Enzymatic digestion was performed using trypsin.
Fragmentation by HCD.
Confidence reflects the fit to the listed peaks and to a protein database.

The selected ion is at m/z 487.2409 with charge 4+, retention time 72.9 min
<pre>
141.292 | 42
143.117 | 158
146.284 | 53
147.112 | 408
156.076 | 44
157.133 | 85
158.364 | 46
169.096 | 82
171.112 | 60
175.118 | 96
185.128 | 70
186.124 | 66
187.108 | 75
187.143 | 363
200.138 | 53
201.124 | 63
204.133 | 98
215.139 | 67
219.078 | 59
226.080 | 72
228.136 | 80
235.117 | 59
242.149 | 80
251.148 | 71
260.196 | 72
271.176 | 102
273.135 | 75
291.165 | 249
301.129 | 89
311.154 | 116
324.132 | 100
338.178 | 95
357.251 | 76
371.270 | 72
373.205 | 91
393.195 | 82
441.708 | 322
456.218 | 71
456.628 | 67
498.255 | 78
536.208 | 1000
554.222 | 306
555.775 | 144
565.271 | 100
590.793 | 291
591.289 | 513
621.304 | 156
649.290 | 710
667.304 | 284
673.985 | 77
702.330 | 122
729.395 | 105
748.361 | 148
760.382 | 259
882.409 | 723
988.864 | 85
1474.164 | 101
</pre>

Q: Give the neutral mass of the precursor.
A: First m/z − 1.00728, then × 4: 1944.934 Da.

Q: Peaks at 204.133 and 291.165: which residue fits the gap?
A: The peaks are 87.032 apart, matching serine (S) with residue mass 87.032.

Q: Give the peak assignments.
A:
143.117	int(VA-CO)
147.112	y1
171.112	int(VA)
186.124	y2-H2O
187.108	y2-NH3
204.133	y2
228.136	int(VAG)
273.135	int(HY-CO)
291.165	y3
301.129	int(HY)
324.132	int(AHD)
441.708	y7++
498.255	y8++
536.208	b5-H2O
554.222	b5
590.793	y11++
591.289	y5
649.290	b6-H2O
667.304	b6
702.330	y6-NH3
748.361	b7-H2O
882.409	y7

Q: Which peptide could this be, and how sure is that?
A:
- ETAHDIVAGGIYQHYSGK (prob. 99%)

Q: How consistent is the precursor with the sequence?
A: The m/z should be 487.2405 in theory, so the error is +0.8 ppm.

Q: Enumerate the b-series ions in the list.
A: b5 and b6.

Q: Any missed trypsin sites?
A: The peptide contains none.

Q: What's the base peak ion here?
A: The annotation at m/z 536.208 is b5-H2O, which stands for the first 5 residues (ETAHD), charge 1+ after loss of water.